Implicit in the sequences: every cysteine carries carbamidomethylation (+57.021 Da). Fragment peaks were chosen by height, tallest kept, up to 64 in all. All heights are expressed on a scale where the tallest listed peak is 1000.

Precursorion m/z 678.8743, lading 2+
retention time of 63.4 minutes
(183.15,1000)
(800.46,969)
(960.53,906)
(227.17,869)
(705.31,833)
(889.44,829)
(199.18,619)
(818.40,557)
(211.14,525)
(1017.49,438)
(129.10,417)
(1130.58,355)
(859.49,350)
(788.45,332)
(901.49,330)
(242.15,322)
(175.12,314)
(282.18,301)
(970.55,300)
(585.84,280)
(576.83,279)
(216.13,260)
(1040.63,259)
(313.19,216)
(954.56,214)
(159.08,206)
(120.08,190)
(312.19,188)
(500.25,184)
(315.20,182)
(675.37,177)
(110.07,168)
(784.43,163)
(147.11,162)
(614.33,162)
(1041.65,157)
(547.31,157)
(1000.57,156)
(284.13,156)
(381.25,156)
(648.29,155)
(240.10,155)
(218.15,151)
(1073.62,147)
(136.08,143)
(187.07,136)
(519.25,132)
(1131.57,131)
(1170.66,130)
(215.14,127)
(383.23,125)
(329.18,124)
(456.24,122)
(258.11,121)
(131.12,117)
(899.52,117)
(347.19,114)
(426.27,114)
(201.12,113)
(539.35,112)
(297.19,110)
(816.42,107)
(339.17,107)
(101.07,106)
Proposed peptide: GEPLTALQSIEAK 99%
Molecular formula: C59H101N15O21
Monoisotopic mass: 1355.7296 Da
Precursor error: +3.2 ppm
Intensity explained: 28%
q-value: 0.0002
Neutral mass: 1355.734 Da
Residues the ladder does not order: G1-E2, S9-I10
Peak annotations: {"y1": 147.11, "y2": 218.15, "y3": 347.19, "y5": 547.31, "y6": 675.37, "y7": 788.45, "y8": 859.49, "y9": 960.53, "y10": 1073.62, "y11": 1170.66, "y11 2+": 585.84, "b2": 187.07, "b3": 284.13, "y1-H2O": 129.10, "y2-NH3": 201.12, "y3-H2O": 329.18, "y11-H2O 2+": 576.83, "a2": 159.08, "int PLT": 312.19, "int ALQ": 313.19, "int PLTA": 383.23, "imm Q": 101.07}
Looks chimeric with: LLLQALGENTER [z=2] - y1 175.12, b2 227.17, y4 519.25, b5 539.35, y5 648.29, y6 705.31, y7 818.40, y8 889.44, y9 1017.49, y10 1130.58

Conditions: The sample derives from Nasonia vitripennis. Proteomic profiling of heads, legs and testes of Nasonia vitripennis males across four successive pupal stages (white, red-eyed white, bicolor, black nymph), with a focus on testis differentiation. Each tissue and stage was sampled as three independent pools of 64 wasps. The peptides result from digestion with trypsin. For these measurements the instrument was Q Exactive HF.